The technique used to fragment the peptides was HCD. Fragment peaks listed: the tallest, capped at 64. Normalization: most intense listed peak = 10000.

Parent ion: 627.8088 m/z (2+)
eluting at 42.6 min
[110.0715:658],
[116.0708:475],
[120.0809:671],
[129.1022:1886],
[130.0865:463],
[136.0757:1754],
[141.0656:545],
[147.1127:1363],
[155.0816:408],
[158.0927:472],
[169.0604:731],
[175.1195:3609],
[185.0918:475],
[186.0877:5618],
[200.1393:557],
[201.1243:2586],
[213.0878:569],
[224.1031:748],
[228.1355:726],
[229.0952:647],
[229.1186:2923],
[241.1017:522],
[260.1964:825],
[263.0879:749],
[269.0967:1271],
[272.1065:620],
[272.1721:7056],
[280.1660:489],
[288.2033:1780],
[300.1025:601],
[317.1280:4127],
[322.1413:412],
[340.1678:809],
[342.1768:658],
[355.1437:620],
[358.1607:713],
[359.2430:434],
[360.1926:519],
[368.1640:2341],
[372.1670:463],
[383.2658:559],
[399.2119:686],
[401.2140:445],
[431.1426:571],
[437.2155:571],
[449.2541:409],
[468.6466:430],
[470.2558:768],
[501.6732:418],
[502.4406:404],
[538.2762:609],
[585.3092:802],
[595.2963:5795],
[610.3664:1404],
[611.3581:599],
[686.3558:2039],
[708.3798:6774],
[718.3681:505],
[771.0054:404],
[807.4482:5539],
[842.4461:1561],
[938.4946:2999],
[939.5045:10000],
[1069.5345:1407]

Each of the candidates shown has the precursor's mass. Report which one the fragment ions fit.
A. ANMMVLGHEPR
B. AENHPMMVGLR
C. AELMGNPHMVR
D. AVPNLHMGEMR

A; ANMMVLGHEPR. Matches (b and y ions) = 11 for A, 2 for B, 1 for C and 2 for D.

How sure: 0.99
Explained peaks: 272.1721 (y2), 708.3798 (y6), 595.2963 (y5), 186.0877 (b2), 807.4482 (y7), 317.1280 (b3), 175.1195 (y1), 938.4946 (y8), 1069.5345 (y9), 263.0879 (MM internal), 169.0604 (b2-NH3), 110.0715 (imm(H)), 538.2762 (y4), 300.1025 (b3-NH3), 437.2155 (LGHE internal), 431.1426 (b4-NH3), 158.0927 (a2), 401.2140 (y3)